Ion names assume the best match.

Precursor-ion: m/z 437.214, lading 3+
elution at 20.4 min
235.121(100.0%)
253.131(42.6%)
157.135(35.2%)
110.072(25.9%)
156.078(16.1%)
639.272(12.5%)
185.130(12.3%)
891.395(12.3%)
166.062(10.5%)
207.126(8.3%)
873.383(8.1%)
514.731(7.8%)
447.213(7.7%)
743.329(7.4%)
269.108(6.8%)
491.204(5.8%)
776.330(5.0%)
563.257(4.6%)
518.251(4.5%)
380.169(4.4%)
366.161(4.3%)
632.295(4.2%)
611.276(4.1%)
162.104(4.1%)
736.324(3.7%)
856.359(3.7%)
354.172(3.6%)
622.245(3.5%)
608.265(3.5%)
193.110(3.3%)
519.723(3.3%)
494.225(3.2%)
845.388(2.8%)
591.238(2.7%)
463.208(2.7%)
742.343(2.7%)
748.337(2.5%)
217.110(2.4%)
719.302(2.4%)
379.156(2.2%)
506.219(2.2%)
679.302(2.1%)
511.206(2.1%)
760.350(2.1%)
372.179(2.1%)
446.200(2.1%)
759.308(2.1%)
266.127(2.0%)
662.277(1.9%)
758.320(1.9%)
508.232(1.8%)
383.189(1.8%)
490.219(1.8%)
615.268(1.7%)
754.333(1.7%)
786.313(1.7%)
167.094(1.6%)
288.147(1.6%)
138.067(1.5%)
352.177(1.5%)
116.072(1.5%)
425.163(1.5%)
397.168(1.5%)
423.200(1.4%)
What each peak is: 156.08 (y1+) | 253.13 (y2+) | 447.21 (y4+) | 518.25 (y5+) | 632.30 (y6+) | 760.35 (y7+) | 891.40 (y8+) | 446.20 (y8++) | 514.73 (y9++) | 563.26 (y10++) | 185.13 (b2+) | 138.07 (y1-H2O+) | 235.12 (y2-H2O+) | 372.18 (y3-H2O+) | 615.27 (y6-NH3+) | 743.33 (y7-NH3+) | 506.22 (y9-NH3++) | 157.14 (a2+) | 266.13 (internal AGH) | 269.11 (internal HM) | 366.16 (internal PHM) | 380.17 (internal NAGH) | 397.17 (internal HMQ) | 494.23 (internal PHMQ) | 608.27 (internal PHMQN) | 679.30 (internal PHMQNA) | 110.07 (imm. H)
Potential peptides:
#1 LAPHMQNAGHPH | 99%
Mods: none
Elemental formula: C56H84N20O15S
Explained intensity: 72%
Source protein: LIM domain kinase 2 (LIMK2, P53671)
Residues: 253-264
Taxon: Homo sapiens
Observed mass: 1308.620 Da
Residues whose order the peaks leave open: L1-A2, G9-H10

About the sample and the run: The sample derives from Homo sapiens. Fragmented using HCD.